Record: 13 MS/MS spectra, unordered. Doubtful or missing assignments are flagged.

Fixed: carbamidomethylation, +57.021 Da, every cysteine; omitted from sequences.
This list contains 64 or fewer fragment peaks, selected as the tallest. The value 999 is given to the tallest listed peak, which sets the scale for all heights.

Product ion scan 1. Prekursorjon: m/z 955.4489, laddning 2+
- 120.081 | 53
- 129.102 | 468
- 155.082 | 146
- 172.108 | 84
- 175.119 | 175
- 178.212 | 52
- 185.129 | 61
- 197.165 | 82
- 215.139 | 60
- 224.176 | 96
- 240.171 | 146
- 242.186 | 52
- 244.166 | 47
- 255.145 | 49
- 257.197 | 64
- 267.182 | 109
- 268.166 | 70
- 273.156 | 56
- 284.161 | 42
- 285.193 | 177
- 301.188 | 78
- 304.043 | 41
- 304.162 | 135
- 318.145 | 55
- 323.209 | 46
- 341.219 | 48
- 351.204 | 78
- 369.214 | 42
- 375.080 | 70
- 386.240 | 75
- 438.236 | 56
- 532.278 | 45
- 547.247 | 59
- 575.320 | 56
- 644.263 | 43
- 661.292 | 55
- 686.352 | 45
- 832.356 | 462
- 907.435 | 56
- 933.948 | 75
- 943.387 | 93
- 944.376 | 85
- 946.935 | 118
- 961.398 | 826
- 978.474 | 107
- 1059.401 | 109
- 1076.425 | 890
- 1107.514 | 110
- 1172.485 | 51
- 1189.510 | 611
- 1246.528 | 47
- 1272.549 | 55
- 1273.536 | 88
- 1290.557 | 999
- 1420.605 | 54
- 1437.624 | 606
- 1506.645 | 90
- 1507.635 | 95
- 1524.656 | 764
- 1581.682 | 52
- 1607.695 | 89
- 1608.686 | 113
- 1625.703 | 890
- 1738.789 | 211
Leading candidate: unknown
Observed mass: 1908.883 Da

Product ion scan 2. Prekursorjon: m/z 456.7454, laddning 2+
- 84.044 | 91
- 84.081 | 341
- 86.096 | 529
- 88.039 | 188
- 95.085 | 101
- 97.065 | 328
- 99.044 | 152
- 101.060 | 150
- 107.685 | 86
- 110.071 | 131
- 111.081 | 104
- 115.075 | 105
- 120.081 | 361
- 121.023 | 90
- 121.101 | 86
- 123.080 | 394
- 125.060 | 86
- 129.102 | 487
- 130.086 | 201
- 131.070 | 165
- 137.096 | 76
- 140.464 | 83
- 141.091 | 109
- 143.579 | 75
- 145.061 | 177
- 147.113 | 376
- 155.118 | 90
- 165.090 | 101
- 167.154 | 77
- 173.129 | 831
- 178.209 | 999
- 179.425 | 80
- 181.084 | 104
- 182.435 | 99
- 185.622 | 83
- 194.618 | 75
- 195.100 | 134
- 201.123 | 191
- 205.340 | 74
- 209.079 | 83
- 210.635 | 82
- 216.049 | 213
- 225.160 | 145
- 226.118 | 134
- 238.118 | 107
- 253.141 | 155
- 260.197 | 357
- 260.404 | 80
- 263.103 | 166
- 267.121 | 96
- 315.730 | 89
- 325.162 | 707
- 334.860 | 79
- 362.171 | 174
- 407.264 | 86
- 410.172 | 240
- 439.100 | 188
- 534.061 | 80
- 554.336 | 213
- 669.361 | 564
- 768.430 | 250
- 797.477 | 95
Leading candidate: [+42.0106]-TVDFFLK via the M+1 peak
Match probability: 0.90
Runners-up: none close
Observed mass: 911.476 Da (M+1 peak)
Peak identities: 669.361 = y(5), 86.096 = imm. L/I, 129.102 = y(1)-H2O, 147.113 = y(1), 120.081 = imm. F, 260.197 = y(2), 84.081 = imm. K-NH3, 768.430 = y(6), 410.172 = internal DFF, 554.336 = y(4), 130.086 = y(1)-NH3, 88.039 = imm. D, 362.171 = internal VDF, 407.264 = y(3)

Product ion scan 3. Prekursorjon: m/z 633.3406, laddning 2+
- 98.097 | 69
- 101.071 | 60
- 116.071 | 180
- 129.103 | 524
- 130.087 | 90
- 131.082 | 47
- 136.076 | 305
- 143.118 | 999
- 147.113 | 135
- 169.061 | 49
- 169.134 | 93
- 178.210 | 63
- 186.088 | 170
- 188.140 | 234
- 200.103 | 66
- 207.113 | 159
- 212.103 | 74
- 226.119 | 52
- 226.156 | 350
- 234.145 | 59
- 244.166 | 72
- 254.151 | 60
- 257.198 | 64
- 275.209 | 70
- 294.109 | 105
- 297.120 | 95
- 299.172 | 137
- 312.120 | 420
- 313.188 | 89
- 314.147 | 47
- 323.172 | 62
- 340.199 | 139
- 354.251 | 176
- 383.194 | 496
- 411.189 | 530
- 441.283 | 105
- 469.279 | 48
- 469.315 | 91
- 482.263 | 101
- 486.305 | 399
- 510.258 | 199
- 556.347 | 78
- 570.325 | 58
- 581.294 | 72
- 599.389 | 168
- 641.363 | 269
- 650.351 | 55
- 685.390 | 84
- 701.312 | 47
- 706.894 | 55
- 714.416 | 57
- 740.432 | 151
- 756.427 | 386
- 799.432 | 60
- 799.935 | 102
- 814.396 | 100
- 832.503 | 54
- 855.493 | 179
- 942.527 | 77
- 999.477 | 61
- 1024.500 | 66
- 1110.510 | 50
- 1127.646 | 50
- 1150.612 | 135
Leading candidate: unknown
Observed mass: 1264.667 Da

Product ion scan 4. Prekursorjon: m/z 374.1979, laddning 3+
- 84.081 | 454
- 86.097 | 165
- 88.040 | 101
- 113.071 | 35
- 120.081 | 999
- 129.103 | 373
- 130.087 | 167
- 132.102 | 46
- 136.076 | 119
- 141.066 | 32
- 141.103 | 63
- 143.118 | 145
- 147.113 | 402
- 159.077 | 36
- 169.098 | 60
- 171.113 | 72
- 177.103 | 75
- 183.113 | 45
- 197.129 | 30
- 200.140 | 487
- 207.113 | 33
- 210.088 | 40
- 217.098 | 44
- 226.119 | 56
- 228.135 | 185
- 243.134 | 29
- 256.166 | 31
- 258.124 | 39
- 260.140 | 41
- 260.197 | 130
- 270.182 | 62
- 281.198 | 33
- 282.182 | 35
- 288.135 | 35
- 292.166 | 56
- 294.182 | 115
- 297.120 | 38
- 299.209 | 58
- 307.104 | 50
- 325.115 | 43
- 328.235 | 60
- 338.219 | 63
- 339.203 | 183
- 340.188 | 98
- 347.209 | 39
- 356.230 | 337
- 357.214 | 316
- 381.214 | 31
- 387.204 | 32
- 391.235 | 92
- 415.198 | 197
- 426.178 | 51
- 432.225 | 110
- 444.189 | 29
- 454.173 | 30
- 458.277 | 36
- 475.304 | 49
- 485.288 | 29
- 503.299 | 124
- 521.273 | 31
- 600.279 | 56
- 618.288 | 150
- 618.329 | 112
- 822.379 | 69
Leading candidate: unassigned
Observed mass: 1119.572 Da

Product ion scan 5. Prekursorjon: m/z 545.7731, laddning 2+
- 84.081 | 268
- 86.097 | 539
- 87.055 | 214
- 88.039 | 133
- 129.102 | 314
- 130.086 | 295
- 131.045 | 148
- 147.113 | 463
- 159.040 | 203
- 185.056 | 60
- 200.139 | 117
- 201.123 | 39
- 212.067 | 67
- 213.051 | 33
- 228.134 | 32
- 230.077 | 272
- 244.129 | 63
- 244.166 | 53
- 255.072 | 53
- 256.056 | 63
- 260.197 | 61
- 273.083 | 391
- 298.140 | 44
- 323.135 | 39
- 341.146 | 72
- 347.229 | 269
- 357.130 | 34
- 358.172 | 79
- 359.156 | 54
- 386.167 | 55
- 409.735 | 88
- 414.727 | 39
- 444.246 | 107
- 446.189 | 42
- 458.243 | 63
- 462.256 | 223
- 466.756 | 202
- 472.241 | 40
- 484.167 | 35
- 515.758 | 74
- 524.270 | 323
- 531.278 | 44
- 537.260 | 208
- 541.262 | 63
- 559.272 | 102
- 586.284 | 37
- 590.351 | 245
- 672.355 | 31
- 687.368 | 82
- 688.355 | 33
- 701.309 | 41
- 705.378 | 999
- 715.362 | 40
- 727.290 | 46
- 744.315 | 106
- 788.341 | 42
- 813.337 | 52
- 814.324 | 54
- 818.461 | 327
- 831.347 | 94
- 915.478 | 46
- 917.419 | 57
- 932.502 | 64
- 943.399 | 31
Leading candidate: [+42.0106]-DN[+0.9840]IDKDSLK
Match probability: 0.65
Runners-up: [+42.0106]-DNIDKDSLK via the M+1 peak (prob. 0.25)
The 1 Da shift has two readings: isotope or deamidation.
Observed mass: 1089.532 Da
Peak identities (best match): 705.378 = y(6), 86.097 = imm. L/I, 147.113 = y(1), 818.461 = y(7), 129.102 = y(1)-H2O, 130.086 = y(1)-NH3, 347.229 = y(3), 84.081 = imm. K-NH3, 590.351 = y(5), 462.256 = y(4), 88.039 = imm. D, 444.246 = y(4)-H2O, 409.735 = y(7)(2+), 687.368 = y(6)-H2O, 244.129 = internal DK, 458.243 = y(8)-H2O(2+), 260.197 = y(2), 359.156 = internal DKD, 915.478 = y(8)-H2O, 446.189 = internal DKDS, 472.241 = internal N[+0.9840]IDK, 201.123 = internal SL, 688.355 = y(6)-NH3

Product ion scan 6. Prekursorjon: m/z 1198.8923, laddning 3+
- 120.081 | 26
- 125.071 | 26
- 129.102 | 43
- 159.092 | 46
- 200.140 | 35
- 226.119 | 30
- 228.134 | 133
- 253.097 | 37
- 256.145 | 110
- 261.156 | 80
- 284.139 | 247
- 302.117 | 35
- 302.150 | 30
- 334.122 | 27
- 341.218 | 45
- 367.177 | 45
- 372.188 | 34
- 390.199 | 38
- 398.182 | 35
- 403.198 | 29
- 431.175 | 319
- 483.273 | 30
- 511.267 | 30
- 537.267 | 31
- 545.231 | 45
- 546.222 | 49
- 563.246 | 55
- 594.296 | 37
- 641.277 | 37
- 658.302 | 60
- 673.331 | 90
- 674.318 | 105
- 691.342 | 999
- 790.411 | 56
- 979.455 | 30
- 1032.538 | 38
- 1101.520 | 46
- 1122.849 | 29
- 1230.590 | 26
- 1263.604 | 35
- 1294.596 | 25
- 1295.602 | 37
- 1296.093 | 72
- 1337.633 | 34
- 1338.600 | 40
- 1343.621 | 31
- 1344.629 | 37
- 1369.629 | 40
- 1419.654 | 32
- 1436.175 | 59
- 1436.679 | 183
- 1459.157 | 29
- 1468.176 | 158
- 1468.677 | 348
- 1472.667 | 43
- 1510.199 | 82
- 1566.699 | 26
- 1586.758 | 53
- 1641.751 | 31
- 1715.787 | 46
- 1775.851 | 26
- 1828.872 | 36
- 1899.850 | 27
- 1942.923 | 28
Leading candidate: no reliable match
Observed mass: 3593.655 Da

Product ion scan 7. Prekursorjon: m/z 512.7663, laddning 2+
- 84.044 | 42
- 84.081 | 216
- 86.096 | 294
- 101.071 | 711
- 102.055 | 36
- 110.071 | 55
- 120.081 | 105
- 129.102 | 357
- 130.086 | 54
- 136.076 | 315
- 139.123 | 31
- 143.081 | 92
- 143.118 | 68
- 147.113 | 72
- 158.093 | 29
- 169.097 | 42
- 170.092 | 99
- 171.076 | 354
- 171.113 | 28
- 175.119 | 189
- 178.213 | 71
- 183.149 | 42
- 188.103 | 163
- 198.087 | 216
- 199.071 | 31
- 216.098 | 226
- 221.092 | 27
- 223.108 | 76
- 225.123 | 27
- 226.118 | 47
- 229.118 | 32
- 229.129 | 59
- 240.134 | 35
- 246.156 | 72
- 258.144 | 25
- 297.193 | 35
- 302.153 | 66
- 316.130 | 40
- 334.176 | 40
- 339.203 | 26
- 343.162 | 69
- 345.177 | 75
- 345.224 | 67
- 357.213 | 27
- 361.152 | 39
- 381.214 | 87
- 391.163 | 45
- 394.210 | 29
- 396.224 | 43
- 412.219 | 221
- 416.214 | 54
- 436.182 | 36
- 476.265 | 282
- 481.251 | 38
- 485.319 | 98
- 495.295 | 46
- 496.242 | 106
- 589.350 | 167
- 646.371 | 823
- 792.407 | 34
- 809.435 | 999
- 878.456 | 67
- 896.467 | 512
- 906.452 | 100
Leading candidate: TNISN[+0.9840]LFSK
Match probability: 0.90
Runners-up: none close
Observed mass: 1023.518 Da
Peak identities: 809.435 = y(7), 129.102 = y(1)-H2O, 86.096 = imm. L/I, 216.098 = b(2), 198.087 = b(2)-H2O, 84.081 = imm. K-NH3, 188.103 = a(2), 120.081 = imm. F, 906.452 = y(8)-NH3, 381.214 = y(3), 147.113 = y(1), 416.214 = b(4), 130.086 = y(1)-NH3, 792.407 = y(7)-NH3, 199.071 = b(2)-NH3

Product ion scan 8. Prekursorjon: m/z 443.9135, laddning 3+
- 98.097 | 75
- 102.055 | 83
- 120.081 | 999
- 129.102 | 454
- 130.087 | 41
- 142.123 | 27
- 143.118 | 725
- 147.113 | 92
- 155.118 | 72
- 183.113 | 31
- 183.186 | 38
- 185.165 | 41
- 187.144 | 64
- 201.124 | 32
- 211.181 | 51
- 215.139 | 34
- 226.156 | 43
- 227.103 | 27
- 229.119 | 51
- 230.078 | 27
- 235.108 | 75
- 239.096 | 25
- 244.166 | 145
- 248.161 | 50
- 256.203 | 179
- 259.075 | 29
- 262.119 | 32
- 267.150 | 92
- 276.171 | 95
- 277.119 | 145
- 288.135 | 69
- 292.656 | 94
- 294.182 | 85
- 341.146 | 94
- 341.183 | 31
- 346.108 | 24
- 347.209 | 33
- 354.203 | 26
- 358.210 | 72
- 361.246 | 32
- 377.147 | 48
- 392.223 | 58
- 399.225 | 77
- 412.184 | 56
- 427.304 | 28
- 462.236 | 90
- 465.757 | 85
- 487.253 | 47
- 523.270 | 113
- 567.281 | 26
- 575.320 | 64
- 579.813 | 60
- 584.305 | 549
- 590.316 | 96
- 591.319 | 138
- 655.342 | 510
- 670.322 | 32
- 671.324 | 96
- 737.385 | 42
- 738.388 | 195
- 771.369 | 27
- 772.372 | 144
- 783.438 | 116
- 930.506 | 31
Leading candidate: unidentified
Observed mass: 1328.719 Da

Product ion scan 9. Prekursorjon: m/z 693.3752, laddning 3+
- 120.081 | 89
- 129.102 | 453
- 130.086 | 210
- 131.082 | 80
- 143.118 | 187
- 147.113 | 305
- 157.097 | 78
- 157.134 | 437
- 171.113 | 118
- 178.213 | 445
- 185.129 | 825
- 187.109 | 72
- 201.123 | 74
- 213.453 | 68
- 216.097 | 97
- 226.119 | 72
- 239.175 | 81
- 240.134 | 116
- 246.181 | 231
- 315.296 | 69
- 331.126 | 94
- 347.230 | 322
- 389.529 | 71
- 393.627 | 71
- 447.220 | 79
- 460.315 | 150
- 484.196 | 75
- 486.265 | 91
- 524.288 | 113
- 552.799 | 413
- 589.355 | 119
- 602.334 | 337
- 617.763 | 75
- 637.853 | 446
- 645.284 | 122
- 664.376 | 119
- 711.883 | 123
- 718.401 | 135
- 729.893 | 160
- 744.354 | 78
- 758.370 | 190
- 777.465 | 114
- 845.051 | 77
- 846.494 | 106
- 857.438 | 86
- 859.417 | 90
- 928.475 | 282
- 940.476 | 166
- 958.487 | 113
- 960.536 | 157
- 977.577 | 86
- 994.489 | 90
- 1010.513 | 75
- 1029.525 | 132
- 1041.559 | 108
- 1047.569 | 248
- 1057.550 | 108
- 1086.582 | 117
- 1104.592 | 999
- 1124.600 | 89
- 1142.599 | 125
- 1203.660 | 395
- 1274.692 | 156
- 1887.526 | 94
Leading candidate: no peptide assigned
Observed mass: 2077.104 Da

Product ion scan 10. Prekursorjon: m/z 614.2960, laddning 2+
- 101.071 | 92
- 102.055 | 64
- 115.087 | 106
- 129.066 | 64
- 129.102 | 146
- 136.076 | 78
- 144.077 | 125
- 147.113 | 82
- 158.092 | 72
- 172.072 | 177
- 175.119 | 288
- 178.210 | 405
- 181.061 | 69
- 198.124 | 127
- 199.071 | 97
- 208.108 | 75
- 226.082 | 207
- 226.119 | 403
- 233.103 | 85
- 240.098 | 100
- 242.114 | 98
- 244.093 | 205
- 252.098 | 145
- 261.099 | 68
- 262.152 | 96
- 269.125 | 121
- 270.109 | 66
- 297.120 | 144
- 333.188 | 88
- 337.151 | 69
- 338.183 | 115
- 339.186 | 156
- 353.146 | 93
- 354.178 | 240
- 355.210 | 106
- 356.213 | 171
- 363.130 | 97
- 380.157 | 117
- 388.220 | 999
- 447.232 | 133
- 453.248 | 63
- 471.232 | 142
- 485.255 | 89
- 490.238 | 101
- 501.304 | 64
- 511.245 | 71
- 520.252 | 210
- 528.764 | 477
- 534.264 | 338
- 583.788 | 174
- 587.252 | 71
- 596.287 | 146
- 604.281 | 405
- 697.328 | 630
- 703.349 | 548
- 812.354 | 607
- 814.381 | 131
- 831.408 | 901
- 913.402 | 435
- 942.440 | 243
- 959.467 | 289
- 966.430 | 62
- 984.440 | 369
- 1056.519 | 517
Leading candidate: [+42.0106]-QPQQVNNNSR via the M+1 peak
Match probability: 0.80
Runners-up: [+42.0106]-Q[+0.9840]PQQVNNNSR (prob. 0.05)
The 1 Da shift has two readings: isotope or deamidation.
Observed mass: 1226.577 Da (M+1 peak)
Peak identities (best match): 831.408 = y(7), 703.349 = y(6), 1056.519 = y(9), 528.764 = y(9)(2+), 604.281 = y(5), 959.467 = y(8), 175.119 = y(1), 942.440 = y(8)-NH3, 354.178 = internal PQQ, 520.252 = y(9)-NH3(2+), 471.232 = y(8)-H2O(2+), 814.381 = y(7)-NH3, 490.238 = y(4), 262.152 = y(2), 101.071 = imm. Q, 158.092 = y(1)-NH3, 587.252 = y(5)-NH3, 453.248 = internal PQQV

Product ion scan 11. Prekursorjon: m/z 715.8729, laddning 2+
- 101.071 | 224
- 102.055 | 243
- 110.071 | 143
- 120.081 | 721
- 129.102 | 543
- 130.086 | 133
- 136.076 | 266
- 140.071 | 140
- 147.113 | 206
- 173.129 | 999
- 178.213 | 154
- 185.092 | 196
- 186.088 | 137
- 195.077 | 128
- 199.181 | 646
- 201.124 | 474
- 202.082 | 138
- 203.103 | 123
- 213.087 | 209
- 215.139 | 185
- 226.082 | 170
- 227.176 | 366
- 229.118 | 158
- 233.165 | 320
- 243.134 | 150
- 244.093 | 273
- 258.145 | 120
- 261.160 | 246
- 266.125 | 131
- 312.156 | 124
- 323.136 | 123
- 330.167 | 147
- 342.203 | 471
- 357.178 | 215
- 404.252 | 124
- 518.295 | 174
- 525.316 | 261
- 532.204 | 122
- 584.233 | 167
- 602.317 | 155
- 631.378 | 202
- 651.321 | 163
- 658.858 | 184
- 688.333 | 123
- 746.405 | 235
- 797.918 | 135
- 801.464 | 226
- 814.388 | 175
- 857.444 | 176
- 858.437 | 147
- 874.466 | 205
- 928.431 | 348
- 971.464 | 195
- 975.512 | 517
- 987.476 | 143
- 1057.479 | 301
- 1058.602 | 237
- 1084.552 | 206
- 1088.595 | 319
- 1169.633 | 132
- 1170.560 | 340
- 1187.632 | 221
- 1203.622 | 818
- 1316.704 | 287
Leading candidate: unassigned
Observed mass: 1429.731 Da

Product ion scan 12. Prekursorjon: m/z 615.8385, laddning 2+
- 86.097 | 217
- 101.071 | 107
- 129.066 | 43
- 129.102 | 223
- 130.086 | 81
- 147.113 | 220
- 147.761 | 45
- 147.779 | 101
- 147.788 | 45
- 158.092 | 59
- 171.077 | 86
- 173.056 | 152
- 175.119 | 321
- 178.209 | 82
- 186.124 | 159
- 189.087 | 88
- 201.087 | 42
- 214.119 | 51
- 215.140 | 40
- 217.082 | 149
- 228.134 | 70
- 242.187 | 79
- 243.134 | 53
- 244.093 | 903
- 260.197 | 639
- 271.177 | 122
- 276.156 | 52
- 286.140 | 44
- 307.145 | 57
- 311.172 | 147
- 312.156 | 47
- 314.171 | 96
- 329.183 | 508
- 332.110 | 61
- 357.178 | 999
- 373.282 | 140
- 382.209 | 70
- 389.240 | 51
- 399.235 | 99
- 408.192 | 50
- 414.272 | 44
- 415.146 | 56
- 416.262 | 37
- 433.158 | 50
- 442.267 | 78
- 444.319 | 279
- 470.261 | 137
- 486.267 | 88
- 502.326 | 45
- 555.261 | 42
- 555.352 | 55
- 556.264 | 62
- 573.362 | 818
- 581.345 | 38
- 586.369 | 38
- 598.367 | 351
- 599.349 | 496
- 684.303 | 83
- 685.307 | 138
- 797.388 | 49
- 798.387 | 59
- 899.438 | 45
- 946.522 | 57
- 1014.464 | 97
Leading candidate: no reliable match
Observed mass: 1229.662 Da

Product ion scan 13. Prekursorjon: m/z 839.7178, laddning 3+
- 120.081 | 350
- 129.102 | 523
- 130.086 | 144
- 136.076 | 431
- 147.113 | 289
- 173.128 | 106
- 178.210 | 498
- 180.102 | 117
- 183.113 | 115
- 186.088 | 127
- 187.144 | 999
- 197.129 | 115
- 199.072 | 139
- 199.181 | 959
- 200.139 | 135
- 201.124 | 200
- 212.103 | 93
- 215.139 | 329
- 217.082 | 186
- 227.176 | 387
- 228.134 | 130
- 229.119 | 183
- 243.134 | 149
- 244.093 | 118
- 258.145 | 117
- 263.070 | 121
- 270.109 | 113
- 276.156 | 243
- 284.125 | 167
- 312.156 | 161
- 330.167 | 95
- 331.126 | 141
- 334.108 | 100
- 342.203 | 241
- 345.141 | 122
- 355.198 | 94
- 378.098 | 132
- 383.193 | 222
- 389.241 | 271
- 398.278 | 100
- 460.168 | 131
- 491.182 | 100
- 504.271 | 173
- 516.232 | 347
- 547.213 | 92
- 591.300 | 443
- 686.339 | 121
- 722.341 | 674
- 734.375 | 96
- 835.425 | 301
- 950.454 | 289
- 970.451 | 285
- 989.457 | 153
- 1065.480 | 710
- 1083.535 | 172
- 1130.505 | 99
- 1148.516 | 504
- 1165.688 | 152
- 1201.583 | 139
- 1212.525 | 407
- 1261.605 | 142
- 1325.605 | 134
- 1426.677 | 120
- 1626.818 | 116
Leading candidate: LIDTAGDYGTANIM[+15.9949]DDIMSDLEK
Match probability: 0.99
Runners-up: none close
Observed mass: 2516.132 Da
Peak identities: 199.181 = a(2), 1065.480 = y(9), 722.341 = y(6), 129.102 = y(1)-H2O, 1148.516 = y(10)-CH4SO, 591.300 = y(5), 136.076 = imm. Y, 1212.525 = y(10), 227.176 = b(2), 215.139 = internal LE-CO, 835.425 = y(7), 147.113 = y(1), 950.454 = y(8), 389.241 = y(3), 276.156 = y(2), 342.203 = b(3), 201.124 = internal ID-CO, 217.082 = internal DT, 229.119 = internal ID, 504.271 = y(4), 312.156 = internal IDT-H2O, 989.457 = b(10)-H2O, 243.134 = internal LE, 130.086 = y(1)-NH3, 1261.605 = y(11)-CH4SO, 199.072 = internal DT-H2O, 200.139 = internal NI-CO, 1325.605 = y(11), 378.098 = internal M[+15.9949]DD, 228.134 = internal NI, 186.088 = internal AN, 345.141 = internal DTAG, 686.339 = b(7), 263.070 = internal M[+15.9949]D, 244.093 = internal AGD, 258.145 = y(2)-H2O, 334.108 = internal MSD, 491.182 = internal IM[+15.9949]DD, 330.167 = internal IDT

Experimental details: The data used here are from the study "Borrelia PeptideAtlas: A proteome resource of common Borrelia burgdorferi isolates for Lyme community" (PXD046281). The biological source of the sample is Borreliella burgdorferi. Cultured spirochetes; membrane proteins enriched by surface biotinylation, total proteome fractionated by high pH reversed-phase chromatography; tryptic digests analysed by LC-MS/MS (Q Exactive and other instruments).